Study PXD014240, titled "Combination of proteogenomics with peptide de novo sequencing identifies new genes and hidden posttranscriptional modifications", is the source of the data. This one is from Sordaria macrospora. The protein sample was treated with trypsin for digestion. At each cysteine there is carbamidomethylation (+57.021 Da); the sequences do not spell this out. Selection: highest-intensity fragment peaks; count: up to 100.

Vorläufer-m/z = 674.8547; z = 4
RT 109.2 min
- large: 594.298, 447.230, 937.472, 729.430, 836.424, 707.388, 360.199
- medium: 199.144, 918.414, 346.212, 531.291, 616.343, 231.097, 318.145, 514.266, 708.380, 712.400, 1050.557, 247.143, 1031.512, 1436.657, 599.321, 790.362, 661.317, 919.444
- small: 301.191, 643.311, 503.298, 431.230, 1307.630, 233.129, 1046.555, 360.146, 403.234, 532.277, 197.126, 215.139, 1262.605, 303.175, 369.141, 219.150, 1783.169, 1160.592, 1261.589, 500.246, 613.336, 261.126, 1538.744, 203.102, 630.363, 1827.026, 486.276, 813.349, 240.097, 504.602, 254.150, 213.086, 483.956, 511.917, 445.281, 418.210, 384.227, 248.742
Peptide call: VVFVGNIPYGLTEEQITEIFSGAGR (confidence 0.99)
Calculated monoisotopic mass: 2695.3857 Da; Error: +1.5 ppm; Explained intensity: 74%; Bonds covered: 13 of 24; Source protein: RRM domain-containing protein (SMACR_04589, A0A8S9A271); Precursor neutral mass: 2695.390 Da; Order not fixed by the main ion series: G5-N6, P8-Q15, A23-R25
Peaks accounted for:
- internal LT-H2O, 197.126
- b2, 199.144
- internal TE-CO, 203.102
- internal TE-H2O, 213.086
- internal LT, 215.139
- internal VF-CO, 219.150
- internal TE, 231.097
- internal VF, 247.143
- y3, 303.175
- internal PYG, 318.145
- b3, 346.212
- y4, 360.199
- internal VFVG, 403.234
- internal FVGN, 418.210
- internal IPYG, 431.230
- b4, 445.281
- y5, 447.230
- internal PYGLT, 532.277
- y6, 594.298
- b6-NH3, 599.321
- b6, 616.343
- internal PYGLTE, 661.317
- y7, 707.388
- b7-NH3, 712.400
- b7, 729.430
- y8, 836.424
- y9, 937.472
- y10, 1050.557